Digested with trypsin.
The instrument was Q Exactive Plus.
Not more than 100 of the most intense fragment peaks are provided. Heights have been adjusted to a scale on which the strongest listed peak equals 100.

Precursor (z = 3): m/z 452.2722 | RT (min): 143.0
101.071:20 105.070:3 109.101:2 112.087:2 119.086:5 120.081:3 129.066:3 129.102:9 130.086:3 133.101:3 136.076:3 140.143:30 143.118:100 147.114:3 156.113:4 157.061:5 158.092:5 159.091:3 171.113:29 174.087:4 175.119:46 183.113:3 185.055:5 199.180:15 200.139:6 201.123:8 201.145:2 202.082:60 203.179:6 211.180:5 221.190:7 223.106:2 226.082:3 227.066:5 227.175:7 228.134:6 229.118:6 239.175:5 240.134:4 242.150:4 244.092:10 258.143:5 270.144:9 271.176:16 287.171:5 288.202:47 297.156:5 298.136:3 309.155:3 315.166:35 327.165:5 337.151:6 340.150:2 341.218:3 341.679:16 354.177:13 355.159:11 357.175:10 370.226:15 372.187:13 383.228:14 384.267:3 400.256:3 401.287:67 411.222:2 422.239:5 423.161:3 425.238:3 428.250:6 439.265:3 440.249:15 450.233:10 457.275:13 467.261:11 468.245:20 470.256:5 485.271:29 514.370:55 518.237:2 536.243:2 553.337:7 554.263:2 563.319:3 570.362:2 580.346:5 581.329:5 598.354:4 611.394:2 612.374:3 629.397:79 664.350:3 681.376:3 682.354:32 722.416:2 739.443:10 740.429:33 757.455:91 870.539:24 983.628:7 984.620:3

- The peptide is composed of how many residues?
  Peptide length = 12 residues.

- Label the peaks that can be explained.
  175.119: y1 +R
288.202: y2 +L
401.287: y3 +I
201.145: y3(2+)
514.370: y4 +L
629.397: y5 +D
757.455: y6 +Q
870.539: y7 +I
983.628: y8 +L
171.113: b2 +GL
258.143: b3 +S
372.187: b4 +N
485.271: b5 +L
598.354: b6 +I
158.092: y1-NH3
271.176: y2-NH3
612.374: y5-NH3
739.443: y6-H2O
740.429: y6-NH3
370.226: y6-H2O(2+)
240.134: b3-H2O
354.177: b4-H2O
355.159: b4-NH3
467.261: b5-H2O
468.245: b5-NH3
580.346: b6-H2O
581.329: b6-NH3
143.118: a2
457.275: a5
570.362: a6
174.087: internal SN-CO
183.113: internal LS-H2O
199.180: internal LI-CO
200.139: internal NL-CO
201.123: internal LS
202.082: internal SN
227.175: internal LI
228.134: internal NL
229.118: internal DL
242.150: internal IQ
244.092: internal QD
297.156: internal LSN-H2O
315.166: internal LSN
341.218: internal NLI
357.175: internal IQD
428.250: internal LSNL
101.071: immonium Q
112.087: immonium R-NH3

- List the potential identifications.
  * GLSNLIQDLILR [near certain]

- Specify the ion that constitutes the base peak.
  Identity of m/z 143.118: a2 - the first 2 residues (GL), charge 1+, minus CO.

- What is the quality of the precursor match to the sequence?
  The error is -2.4 ppm, given a calculated m/z of 452.2733.

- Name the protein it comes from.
  Uncharacterized protein (5564013, A0A6I8TG22), residues 290 to 301 (other genes whose proteins hold it: 1).